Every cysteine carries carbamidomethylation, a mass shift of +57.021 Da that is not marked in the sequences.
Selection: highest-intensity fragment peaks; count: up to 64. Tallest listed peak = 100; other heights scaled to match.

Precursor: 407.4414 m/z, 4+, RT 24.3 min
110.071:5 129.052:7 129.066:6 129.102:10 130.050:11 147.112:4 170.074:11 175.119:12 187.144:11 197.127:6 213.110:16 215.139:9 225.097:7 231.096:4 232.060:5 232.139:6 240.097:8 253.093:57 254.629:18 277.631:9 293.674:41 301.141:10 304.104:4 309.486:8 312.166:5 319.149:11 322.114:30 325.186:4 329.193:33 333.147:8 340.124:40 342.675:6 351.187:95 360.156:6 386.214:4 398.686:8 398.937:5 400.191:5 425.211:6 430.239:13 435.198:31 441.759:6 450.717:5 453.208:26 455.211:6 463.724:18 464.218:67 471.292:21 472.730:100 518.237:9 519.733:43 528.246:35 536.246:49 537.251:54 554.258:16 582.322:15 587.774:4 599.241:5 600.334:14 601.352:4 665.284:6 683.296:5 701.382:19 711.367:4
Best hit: DHSLTEQDDRTPGR
ID confidence: near certain
Next best: none close
Modifications: none | Elemental formula: C64H103N23O27 | Theoretical neutral mass: 1625.7394 Da | Matched intensity: 73% | Backbone bonds with an ion: 11 of 13 | Protein match: Formin-1 (FMN1, Q68DA7) | Protein's organism: Homo sapiens | Observed mass: 1625.736 Da | Residues the ladder does not order: D1-H2, Q7-D8
Labelled peaks: imm(H) 110.071; y1 175.119; LT-CO internal 187.144; LT-H2O internal 197.127; LT internal 215.139; a2 225.097; TE internal 231.096; y2 232.139; b2 253.093; b5++ 277.631; y5++ 293.674; y3-NH3 312.166; b3-H2O 322.114; y3 329.193; b6-H2O++ 333.147; b3 340.124; y6-NH3++ 342.675; y6++ 351.187; y7-NH3++ 400.191; a4 425.211; y4 430.239; b4-H2O 435.198; b4 453.208; y8-H2O++ 463.724; y8-NH3++ 464.218; y8++ 472.730; y9-H2O++ 528.246; b5-H2O 536.246; y9++ 537.251; b5 554.258; y10++ 587.774; b6-H2O 665.284; b6 683.296

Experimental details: Sample origin: Homo sapiens. Fragmentation method: HCD.